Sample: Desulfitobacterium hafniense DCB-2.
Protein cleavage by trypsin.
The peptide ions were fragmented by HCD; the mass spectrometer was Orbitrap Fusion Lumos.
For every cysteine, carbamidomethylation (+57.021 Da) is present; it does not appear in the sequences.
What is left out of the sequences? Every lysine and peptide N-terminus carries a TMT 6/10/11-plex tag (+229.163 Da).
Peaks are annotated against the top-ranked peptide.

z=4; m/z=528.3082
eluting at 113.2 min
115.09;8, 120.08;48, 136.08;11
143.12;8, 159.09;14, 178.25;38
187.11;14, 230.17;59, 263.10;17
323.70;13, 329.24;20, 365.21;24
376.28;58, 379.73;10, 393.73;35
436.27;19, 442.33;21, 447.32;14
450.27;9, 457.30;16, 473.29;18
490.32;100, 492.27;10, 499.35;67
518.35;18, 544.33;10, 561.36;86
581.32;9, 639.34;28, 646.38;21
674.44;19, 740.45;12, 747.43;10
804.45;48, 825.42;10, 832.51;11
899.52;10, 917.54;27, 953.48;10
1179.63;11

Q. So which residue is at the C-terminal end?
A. Lysine, written K.

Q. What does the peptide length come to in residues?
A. The peptide has 16 residues.

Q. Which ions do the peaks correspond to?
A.
immonium F	120.08
cleaved tag	230.17
internal-FD	263.10
b1	329.24
y1	376.28
b2	442.33
y2-17	473.29
y2	490.32
b3	499.35
y3-17	544.33
y3	561.36
b4	646.38
y4	674.44
b6-64	740.45
b5	747.43
b6	804.45
y6	832.51
b7-18	899.52
b7	917.54
b9	1179.63

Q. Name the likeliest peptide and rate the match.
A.
1. VLGM(ox)TGIFDVGTLANK - very strong

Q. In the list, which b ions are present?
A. b1, b2, b3, b4, b5, b6, b7 and b9.

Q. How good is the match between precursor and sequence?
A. The error is +6.0 ppm, given a calculated m/z of 528.3050.

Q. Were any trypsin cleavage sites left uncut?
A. No site was missed.

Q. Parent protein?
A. Aldehyde oxidase and xanthine dehydrogenase molybdopterin binding (Dhaf_3146, B8G1B6), residues 787 to 802.